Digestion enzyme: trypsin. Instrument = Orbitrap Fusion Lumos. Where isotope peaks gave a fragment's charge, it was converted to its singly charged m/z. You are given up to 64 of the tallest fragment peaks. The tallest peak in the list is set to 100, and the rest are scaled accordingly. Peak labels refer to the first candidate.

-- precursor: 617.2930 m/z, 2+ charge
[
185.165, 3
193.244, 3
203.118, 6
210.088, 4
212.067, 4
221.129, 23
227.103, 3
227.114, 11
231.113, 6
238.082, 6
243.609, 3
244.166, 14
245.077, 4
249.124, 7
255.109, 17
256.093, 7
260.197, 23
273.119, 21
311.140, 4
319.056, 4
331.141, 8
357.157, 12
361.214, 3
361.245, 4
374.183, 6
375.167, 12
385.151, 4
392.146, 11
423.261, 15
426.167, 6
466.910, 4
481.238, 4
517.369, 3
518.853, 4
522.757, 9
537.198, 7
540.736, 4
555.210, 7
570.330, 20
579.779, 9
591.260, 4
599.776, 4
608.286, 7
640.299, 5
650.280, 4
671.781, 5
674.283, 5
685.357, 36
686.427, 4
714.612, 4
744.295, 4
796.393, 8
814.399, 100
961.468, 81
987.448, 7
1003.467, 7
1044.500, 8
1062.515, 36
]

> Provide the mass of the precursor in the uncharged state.
That works out to 1232.571 Da: (m/z − 1.00728) × 2.

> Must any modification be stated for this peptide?
No, none to report.

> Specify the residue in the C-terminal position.
Lysine, symbol K.

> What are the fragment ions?
260.20 [y2 +LK]; 423.26 [y3 +Y]; 570.33 [y4 +F]; 685.36 [y5 +D]; 814.40 [y6 +E]; 961.47 [y7 +F]; 481.24 [y7^2]; 1062.52 [y8 +T]; 273.12 [b3 +GNT]; 796.39 [y6-H2O]; 1044.50 [y8-H2O]; 522.76 [y8-H2O^2]; 579.78 [y9-H2O^2]; 255.11 [b3-H2O]; 256.09 [b3-NH3]; 608.29 [precursor-H2O^2]; 221.13 [int TF-CO]; 231.11 [int TF-H2O]; 245.08 [int ED]; 249.12 [int TF]; 311.14 [int FY]; 392.15 [int FED]; 426.17 [int DFY]; 555.21 [int EDFY]

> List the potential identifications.
GNTFEDFYLK, very high

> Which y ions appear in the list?
y2, y3, y4, y5, y6, y7 and y8.

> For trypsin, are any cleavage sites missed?
No.

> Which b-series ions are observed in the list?
b3.

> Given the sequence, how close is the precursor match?
Error +0.1 ppm vs. calculated m/z 617.2930.